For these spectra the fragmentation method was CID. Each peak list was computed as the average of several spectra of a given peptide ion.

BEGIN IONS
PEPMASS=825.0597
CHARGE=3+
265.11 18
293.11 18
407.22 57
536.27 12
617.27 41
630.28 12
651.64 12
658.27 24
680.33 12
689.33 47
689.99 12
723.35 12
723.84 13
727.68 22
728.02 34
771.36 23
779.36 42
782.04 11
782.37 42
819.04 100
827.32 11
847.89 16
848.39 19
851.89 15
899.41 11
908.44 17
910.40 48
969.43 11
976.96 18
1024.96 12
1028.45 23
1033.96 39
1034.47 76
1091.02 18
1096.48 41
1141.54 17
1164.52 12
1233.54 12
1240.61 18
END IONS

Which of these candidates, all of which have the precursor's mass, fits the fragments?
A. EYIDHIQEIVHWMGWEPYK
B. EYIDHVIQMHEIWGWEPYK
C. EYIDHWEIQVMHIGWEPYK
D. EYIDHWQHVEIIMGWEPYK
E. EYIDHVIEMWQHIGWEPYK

A.

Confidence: 99%
Ions assigned: 265.11 (a(2)), 293.11 (b(2)), 407.22 (y(3)), 536.27 (y(4)), 617.27 (y(9) 2+), 630.28 (a(5)), 658.27 (b(5)), 680.33 (b(11)-H2O 2+), 689.33 (b(11) 2+), 689.99 (y(16) 3+), 723.35 (y(11) 2+), 723.84 (y(11) 2+ M+1), 727.68 (y(17) 3+), 728.02 (y(17) 3+ M+1), 771.36 (b(6)), 779.36 (y(6)), 782.04 (y(18) 3+), 782.37 (b(12) 2+), 819.04 (precursor-H2O 3+), 847.89 (b(13) 2+), 848.39 (b(13) 2+ M+1), 851.89 (y(13) 2+), 899.41 (b(7)), 908.44 (y(14) 2+), 910.40 (y(7)), 969.43 (b(15) 2+), 976.96 (y(15) 2+), 1024.96 (b(16)-H2O 2+), 1028.45 (b(8)), 1033.96 (b(16) 2+), 1034.47 (y(16) 2+), 1091.02 (y(17) 2+), 1096.48 (y(8)), 1141.54 (b(9)), 1233.54 (y(9)), 1240.61 (b(10))